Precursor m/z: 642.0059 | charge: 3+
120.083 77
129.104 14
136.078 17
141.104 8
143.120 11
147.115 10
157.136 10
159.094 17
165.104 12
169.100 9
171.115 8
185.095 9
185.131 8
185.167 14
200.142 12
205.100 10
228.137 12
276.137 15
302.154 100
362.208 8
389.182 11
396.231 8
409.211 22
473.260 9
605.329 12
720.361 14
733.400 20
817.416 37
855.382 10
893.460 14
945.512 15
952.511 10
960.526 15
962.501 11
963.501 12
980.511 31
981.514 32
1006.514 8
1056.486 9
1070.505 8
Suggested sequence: KLAEGAYINFPN[Deamidated]GSVTGGK, 90%
Mods: deamidation on N12; Elemental formula: C86H134N22O28; Monoisotopic mass: 1922.9738 Da; Mass error: +11.5 ppm; Explained intensity: 37%; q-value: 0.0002; Observed mass: 1922.996 Da; Order not shown by the fragments: K1-Y7, I8-N9, G13-V15, T16-G18
Matched peaks: 120.08 -> immonium F | 817.42 -> y(9) | 409.21 -> y(9)²⁺ | 733.40 -> b(7) | 136.08 -> immonium Y | 960.53 -> b(9) | 129.10 -> y(1)-H2O | 720.36 -> y(8) | 605.33 -> y(7) | 962.50 -> precursor²⁺ | 147.12 -> y(1) | 362.21 -> y(4)

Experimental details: Conditions of this sample: material: bacterial cells; medium: meat simulation medium; time: exponential growth phase. Cleaved with trypsin. The fragmentation method was HCD, and the measurements were made on Q Exactive HF-X.